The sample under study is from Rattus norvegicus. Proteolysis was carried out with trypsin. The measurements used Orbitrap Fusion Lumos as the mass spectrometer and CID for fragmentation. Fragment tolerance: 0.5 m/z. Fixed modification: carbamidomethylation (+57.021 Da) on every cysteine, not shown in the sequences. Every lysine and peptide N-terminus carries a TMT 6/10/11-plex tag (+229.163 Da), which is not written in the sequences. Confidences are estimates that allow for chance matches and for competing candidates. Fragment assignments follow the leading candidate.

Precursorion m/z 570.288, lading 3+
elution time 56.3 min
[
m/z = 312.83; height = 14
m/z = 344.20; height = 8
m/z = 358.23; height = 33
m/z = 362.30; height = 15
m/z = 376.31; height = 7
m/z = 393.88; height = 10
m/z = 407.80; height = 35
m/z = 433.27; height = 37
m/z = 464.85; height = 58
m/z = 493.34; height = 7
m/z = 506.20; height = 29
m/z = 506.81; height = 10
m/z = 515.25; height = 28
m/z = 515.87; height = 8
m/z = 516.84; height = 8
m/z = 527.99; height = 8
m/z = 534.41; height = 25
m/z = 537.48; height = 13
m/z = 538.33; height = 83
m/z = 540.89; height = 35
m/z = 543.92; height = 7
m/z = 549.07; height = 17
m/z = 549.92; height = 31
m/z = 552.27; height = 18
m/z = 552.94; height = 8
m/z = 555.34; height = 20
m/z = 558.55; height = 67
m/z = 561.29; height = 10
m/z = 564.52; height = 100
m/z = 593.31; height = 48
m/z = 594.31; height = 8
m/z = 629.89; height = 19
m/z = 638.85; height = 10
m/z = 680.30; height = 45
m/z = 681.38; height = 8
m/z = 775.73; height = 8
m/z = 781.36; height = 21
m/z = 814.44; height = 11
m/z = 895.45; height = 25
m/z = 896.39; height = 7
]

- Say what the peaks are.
    376.31 y1
  433.27 y2
  593.31 y3
  680.30 y4
  781.36 y5
  895.45 y6
  555.34 b3
  814.44 b5
  407.80 b5++
  464.85 b6++
  515.25 b7++
  558.55 b8++
  638.85 b9++
  506.20 b7-H2O++
  549.92 b8-H2O++
  629.89 b9-H2O++
  358.23 y1-H2O or b4++
  564.52 parent-H2O+++
  594.31 y3 M+1
  681.38 y4 M+1
  896.39 y6 M+1

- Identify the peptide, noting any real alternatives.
  TSHCVNTSCGK
P(correct): 99%